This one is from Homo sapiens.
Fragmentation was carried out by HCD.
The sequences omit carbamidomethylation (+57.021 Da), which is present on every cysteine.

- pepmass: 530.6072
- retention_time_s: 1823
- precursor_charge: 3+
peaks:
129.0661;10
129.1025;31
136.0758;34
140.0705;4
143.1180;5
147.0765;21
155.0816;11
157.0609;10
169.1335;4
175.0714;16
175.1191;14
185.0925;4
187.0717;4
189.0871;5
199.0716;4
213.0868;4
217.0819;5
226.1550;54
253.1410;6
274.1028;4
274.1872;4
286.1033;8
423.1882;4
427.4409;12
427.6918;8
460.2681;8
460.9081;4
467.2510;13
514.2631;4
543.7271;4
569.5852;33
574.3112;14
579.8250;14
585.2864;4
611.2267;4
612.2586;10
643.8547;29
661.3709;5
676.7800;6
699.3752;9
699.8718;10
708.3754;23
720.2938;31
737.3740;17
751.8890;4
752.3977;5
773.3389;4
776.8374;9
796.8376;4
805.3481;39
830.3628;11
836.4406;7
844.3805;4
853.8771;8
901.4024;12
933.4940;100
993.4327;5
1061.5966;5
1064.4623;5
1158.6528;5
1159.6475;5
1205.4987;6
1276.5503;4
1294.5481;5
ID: SSEGAPKPVYNWVR, very high
Modifications: none
Elemental formula: C72H108N20O21
Calculated mass: 1588.7998 Da
Error: -0.0 ppm
Share of listed intensity explained: 60%
Source protein: V-set and immunoglobulin domain-containing protein 2 (VSIG2, Q96IQ7)
Location: 168-181
Precursor neutral mass: 1588.800 Da
Order not shown by the fragments: G4-A5
Labelled peaks: 129.0661 = internal-GA, 136.0758 = imm. Y, 147.0765 = a2, 157.0609 = b2-H2O, 175.0714 = b2, 175.1191 = y1, 187.0717 = internal-EG, 189.0871 = internal-SE-CO, 199.0716 = internal-SE-H2O, 217.0819 = internal-SE, 226.1550 = internal-PK, 274.1028 = internal-SEG, 274.1872 = y2, 286.1033 = b3-H2O, 460.2681 = y3, 467.2510 = y7++, 574.3112 = y4, 579.8250 = y9++, 643.8547 = y11++, 699.3752 = y12-H2O++, 699.8718 = y12-H2O++ iso1, 708.3754 = y12++, 737.3740 = y5, 751.8890 = y13++, 752.3977 = y13++ iso1, 836.4406 = y6, 933.4940 = y7, 1061.5966 = y8, 1158.6528 = y9, 1159.6475 = y9 iso1